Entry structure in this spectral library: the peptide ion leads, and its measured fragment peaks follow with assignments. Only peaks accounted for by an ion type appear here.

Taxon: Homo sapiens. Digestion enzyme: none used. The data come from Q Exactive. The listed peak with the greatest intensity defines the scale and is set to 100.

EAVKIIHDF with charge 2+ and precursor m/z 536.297
166.086 53 y1
173.092 43 a2
201.087 58 b2
251.151 20 int. IH
253.093 39 int. HD
281.113 40 y2
364.234 20 int. IIH
418.172 100 y3
492.328 31 int. KIIH
523.324 55 b5-H2O
531.256 34 y4
541.332 25 b5
636.408 60 b6-H2O
644.340 60 y5
654.416 21 b6
772.436 77 y6
791.477 38 b7
871.507 56 y7
888.490 99 b8-H2O
906.505 87 b8
924.521 33 y8-H2O
942.535 22 y8
Confidence in the match: 99%

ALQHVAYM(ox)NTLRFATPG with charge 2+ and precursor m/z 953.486
173.092 16 y2
274.141 8 y3
422.249 20 a4
450.246 33 b4
521.318 21 a5
549.314 48 b5
620.351 22 b6
707.873 9 b12++
783.411 7 b7
816.922 28 b14++
845.454 9 y8-NH3
858.443 11 b15-H2O++
1059.557 8 y10-CH4SO
1123.553 9 y10
1286.624 21 y11
1293.665 39 y12-CH4SO
1357.653 90 y12
1392.733 19 y13-CH4SO
1456.716 19 y13
1529.787 13 y14-CH4SO
1561.796 20 b13
1593.797 32 y14
1669.873 34 b15-CH4SO
1716.880 24 b15-NH3
1733.872 100 b15
Confidence in the match: 99%